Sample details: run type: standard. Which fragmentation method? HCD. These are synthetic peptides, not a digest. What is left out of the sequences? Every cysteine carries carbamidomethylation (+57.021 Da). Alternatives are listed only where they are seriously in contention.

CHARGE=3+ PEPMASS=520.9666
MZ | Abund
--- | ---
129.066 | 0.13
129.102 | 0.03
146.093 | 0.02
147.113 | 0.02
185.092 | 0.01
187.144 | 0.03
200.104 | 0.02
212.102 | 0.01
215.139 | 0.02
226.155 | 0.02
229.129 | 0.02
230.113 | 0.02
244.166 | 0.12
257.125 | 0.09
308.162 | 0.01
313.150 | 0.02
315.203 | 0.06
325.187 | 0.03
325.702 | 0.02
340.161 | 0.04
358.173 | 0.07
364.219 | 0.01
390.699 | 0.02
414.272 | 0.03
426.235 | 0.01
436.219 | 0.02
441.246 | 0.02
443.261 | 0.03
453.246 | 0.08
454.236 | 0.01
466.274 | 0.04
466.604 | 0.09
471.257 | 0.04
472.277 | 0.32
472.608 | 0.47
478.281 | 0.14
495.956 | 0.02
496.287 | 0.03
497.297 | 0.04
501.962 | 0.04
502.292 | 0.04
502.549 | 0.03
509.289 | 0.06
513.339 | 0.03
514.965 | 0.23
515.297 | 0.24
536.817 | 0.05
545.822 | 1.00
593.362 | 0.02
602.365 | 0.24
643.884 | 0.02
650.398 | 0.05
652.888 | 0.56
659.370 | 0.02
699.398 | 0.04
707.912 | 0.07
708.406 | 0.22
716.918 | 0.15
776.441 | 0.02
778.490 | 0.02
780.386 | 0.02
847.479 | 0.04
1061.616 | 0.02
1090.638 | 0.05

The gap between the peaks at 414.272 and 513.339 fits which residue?
The step is 99.067; valine (V) has residue mass 99.068 and matches it.

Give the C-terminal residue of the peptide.
K, that is, lysine.

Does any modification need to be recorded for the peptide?
No, nothing to report.

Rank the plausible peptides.
GAQTLPSQKHVVAPK
Match probability: 99%

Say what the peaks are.
b2 at 129.066 | y1-H2O at 129.102 | y1 at 147.113 | internal PS at 185.092 | internal TL-CO at 187.144 | internal AQ at 200.104 | internal QT-H2O at 212.102 | internal TL at 215.139 | y2-H2O at 226.155 | a3 at 229.129 | internal QT at 230.113 | y2 at 244.166 | b3 at 257.125 | internal PSQ at 313.150 | y3 at 315.203 | y6^2 at 325.702 | b4-H2O at 340.161 | b4 at 358.173 | y4 at 414.272 | internal LPSQ at 426.235 | internal PSQK at 441.246 | a5 at 443.261 | b5-H2O at 453.246 | b5 at 471.257 | y13^3 at 478.281 | y9^2 at 497.297 | y14^3 at 501.962 | y14^3 13C at 502.292 | y5 at 513.339 | prec-H2O^3 at 514.965 | prec-NH3^3 at 515.297 | y10-H2O^2 at 536.817 | y10^2 at 545.822 | y11-H2O^2 at 593.362 | y11^2 at 602.365 | y12-H2O^2 at 643.884 | y6 at 650.398 | y12^2 at 652.888 | b13^2 at 659.370 | y13-H2O^2 at 707.912 | y13-NH3^2 at 708.406 | y13^2 at 716.918 | y7 at 778.490 | y10 at 1090.638